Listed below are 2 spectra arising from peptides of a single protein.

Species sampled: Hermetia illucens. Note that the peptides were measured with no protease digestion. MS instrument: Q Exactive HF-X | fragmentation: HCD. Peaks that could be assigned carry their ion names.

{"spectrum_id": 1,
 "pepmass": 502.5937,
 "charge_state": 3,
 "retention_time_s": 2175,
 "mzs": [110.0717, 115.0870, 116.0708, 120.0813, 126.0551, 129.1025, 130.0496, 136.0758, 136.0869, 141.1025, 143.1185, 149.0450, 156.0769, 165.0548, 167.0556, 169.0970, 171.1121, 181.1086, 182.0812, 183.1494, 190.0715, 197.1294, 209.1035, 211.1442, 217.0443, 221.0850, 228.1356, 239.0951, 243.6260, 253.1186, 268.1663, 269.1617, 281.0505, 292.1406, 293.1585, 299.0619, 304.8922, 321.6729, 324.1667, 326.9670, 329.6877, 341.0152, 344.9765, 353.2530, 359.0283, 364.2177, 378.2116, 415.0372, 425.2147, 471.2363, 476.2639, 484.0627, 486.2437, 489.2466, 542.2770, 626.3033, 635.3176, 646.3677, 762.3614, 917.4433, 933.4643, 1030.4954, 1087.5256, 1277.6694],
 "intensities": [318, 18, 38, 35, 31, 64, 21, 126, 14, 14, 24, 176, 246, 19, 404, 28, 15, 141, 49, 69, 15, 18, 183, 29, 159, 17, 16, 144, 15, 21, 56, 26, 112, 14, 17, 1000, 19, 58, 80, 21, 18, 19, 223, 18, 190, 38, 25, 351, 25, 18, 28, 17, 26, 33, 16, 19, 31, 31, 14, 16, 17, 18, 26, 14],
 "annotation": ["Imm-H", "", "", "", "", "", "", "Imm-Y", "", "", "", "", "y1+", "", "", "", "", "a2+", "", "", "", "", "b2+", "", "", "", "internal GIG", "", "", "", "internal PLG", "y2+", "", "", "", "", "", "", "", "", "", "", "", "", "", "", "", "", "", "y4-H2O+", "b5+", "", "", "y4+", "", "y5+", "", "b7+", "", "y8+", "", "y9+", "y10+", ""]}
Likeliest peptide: HAPLGIGYAHGYLH (almost certain, 99%)

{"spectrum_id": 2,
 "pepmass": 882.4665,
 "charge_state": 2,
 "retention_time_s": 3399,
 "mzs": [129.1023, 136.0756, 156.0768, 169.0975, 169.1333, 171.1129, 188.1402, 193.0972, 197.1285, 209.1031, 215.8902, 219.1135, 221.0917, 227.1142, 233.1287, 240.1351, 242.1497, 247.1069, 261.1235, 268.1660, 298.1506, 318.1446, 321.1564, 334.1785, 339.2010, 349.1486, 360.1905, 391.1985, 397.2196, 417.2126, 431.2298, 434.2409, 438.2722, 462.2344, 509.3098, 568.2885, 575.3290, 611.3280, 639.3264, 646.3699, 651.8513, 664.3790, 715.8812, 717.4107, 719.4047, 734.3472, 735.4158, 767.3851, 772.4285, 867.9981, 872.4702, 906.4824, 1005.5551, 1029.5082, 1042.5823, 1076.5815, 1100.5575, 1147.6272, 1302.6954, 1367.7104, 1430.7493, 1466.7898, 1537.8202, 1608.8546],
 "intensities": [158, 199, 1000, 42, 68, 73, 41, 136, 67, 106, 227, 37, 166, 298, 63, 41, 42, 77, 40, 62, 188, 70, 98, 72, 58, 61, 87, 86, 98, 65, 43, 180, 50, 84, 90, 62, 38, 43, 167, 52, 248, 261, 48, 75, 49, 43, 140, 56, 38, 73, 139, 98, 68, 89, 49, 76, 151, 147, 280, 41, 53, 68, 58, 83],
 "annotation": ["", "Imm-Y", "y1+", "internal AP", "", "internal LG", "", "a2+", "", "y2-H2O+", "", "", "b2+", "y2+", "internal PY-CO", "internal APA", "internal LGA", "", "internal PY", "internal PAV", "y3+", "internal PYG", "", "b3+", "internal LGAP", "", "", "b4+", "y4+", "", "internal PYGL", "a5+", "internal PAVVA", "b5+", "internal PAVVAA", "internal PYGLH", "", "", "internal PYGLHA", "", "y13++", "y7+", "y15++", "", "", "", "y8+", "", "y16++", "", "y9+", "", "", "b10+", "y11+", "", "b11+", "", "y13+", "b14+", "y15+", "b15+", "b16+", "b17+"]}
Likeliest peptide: GYLGAPYGLHAPAVVAAH (almost certain, 99%)

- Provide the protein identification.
  Uncharacterized protein (HERILL_LOCUS5718, A0A7R8UMG2).

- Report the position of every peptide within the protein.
  GYLGAPYGLHAPAVVAAH (17-34), HAPLGIGYAHGYLH (104-117).

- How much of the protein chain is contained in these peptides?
  They account for 32 of the protein's 117 residues (27%).